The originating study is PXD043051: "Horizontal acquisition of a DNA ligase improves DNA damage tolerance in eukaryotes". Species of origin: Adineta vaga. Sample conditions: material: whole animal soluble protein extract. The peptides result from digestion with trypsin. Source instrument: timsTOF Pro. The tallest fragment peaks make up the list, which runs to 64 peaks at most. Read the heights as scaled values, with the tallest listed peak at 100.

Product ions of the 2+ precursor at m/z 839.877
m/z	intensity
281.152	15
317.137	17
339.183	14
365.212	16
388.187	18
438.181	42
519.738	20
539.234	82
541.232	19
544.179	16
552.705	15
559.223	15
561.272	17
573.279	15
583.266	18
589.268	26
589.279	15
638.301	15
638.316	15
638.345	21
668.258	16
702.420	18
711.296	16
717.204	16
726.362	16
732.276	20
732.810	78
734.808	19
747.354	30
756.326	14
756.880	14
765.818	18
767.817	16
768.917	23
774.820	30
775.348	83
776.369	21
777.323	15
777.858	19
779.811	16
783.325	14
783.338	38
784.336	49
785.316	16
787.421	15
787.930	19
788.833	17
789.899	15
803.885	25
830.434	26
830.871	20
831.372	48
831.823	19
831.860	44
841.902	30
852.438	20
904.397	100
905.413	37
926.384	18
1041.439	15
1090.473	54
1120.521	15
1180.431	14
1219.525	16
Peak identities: 438.18: y3 +C[Carbamidomethyl]MK; 539.23: y4 +T; 638.30: y5 +V; 388.19: y6 2+ +H; 1090.47: y8 +WE; 1219.53: y9 +E; 732.81: y11 2+ +MN; 783.33: y12 2+ +T; 589.27: b5; 775.35: b6 +W; 904.40: b7 +E; 1041.44: b8 +H; 774.82: y12-NH3 2+; 561.27: a5; 747.35: a6; 830.87: precursor-H2O 2+; 831.37: precursor-NH3 2+
Peptide: LTMNEWEHVTC[Carbamidomethyl]MK
Chance of being right: 99%
Modifications: carbamidomethylation on C11 | Formula: C71H111N19O22S3 | Calculated monoisotopic mass: 1677.7313 Da | Matched intensity: 43% | Cleavages seen: 9 of 12 | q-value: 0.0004 | Precursor neutral mass: 1677.739 Da